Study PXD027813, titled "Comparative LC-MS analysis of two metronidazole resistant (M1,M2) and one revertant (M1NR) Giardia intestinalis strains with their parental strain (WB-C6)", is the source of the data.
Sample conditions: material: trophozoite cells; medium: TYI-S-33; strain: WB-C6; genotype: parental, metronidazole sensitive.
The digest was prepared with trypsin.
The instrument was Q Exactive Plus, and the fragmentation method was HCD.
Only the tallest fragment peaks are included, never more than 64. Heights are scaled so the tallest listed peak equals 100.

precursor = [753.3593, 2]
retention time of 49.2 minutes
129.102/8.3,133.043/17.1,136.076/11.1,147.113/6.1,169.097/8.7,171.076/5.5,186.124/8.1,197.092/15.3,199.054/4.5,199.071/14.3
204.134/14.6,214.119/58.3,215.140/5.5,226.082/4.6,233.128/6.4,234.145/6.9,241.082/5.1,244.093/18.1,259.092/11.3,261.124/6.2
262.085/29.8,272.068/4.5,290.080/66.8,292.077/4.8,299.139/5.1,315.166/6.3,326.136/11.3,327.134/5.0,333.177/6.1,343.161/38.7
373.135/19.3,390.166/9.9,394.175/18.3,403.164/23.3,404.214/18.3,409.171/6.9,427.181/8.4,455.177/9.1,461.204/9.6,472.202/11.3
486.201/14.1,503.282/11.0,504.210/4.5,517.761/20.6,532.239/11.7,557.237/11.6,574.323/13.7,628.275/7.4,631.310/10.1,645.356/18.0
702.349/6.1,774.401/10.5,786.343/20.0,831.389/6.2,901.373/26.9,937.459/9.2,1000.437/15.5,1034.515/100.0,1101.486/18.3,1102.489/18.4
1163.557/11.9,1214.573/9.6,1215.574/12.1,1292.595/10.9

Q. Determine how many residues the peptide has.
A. 14 residues in total.

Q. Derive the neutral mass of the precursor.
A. A neutral mass of 1504.704 Da follows from (m/z − 1.00728) × 2.

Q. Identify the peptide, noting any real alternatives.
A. {"VNEEPYEAAVAEGK": 0.99}

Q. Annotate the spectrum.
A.
* 129.102 = y1-H2O+
* 136.076 = imm. Y
* 147.113 = y1+
* 186.124 = a2+
* 197.092 = b2-NH3+
* 204.134 = y2+
* 214.119 = b2+
* 226.082 = int NE-H2O
* 233.128 = int PY-CO
* 241.082 = int EE-H2O
* 244.093 = int NE
* 259.092 = int EE
* 261.124 = int PY
* 315.166 = a3+
* 326.136 = b3-NH3+
* 333.177 = y3+
* 343.161 = b3+
* 373.135 = int NEE
* 390.166 = int EPY
* 404.214 = y4+
* 455.177 = b4-NH3+
* 461.204 = int PYEA
* 472.202 = b4+
* 503.282 = y5+
* 517.761 = y10++
* 532.239 = int PYEAA
* 574.323 = y6+
* 631.310 = int PYEAAV
* 645.356 = y7+
* 774.401 = y8+
* 937.459 = y9+
* 1034.515 = y10+
* 1163.557 = y11+
* 1292.595 = y12+

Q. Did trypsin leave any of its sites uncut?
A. It has none.